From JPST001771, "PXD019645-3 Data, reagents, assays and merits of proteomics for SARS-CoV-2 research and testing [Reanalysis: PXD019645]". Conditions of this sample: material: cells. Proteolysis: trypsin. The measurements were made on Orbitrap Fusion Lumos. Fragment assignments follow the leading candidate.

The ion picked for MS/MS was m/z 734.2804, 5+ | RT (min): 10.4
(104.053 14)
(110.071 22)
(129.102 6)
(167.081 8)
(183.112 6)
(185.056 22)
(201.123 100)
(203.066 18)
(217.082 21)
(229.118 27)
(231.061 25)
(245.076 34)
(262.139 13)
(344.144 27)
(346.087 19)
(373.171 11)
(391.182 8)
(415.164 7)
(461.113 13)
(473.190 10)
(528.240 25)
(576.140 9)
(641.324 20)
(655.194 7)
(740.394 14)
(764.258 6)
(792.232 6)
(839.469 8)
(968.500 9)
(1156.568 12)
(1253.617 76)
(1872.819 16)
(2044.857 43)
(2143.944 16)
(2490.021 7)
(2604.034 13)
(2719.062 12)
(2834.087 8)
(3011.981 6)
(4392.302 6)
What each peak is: 262.139 (y2 +DK), 391.182 (y3 +E), 528.240 (y4 +H), 641.324 (y5 +L), 740.394 (y6 +V), 839.469 (y7 +V), 968.500 (y8 +E), 1156.568 (y10 +GM), 1253.617 (y11 +P), 1872.819 (y16), 2044.857 (y18 +GD), 2143.944 (y19 +V), 2604.034 (y23), 2719.062 (y24 +D), 2834.087 (y25 +D), 229.118 (b2 +DL), 344.144 (b3 +D), 473.190 (b4 +E), 129.102 (y1-H2O), 373.171 (y3-H2O), 201.123 (a2), 203.066 (internal DD-CO), 217.082 (internal DE-CO), 231.061 (internal DD), 245.076 (internal DE), 346.087 (internal DDD), 415.164 (internal PGME), 461.113 (internal DDDD), 104.053 (imm M), 110.071 (imm H)
Possible sequences: {"DLDEMDDDDDDDDVGDHDDDHPGMEVVLHEDK": "very strong, 99%"}
Chemical formula: C145H211N39O69S2; Theoretical neutral mass: 3666.3642 Da; Explained intensity: 89%; Cleavages seen: 18 of 31; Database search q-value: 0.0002; Observed mass: 3666.366 Da; Order taken from the database: D1-L2, M5-D7, G15-D16, H17-H21, G23-M24, D31-K32